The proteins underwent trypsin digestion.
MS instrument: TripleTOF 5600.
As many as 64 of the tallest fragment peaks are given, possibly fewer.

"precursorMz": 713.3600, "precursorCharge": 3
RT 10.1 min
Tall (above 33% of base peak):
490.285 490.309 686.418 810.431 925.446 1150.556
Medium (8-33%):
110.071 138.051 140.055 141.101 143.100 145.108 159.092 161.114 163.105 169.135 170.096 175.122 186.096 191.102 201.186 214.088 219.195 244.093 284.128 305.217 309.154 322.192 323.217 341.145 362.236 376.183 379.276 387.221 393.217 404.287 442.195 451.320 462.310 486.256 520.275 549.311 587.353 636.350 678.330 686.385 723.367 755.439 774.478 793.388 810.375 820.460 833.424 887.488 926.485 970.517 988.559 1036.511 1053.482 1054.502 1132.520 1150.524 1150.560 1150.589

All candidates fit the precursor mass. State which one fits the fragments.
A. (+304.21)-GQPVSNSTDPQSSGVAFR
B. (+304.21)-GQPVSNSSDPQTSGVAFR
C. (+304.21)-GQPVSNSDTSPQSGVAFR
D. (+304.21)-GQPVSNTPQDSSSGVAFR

D: (+304.21)-GQPVSNTPQDSSSGVAFR. Matched b and y ions: 11 for A, 10 for B, 10 for C and 14 for D.

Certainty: 99%
Peaks accounted for: 175.122: y(1); 322.192: y(2); 341.145: internal PQD; 362.236: b(1); 393.217: y(3); 442.195: internal TPQD; 490.285: b(2); 549.311: y(5); 587.353: b(3); 636.350: y(6); 686.418: b(4); 723.367: y(7); 755.439: b(5)-H2O; 793.388: y(8)-NH3; 887.488: b(6); 925.446: y(9); 970.517: b(7)-H2O; 1053.482: y(10); 1132.520: y(11)-H2O; 1150.556: y(11)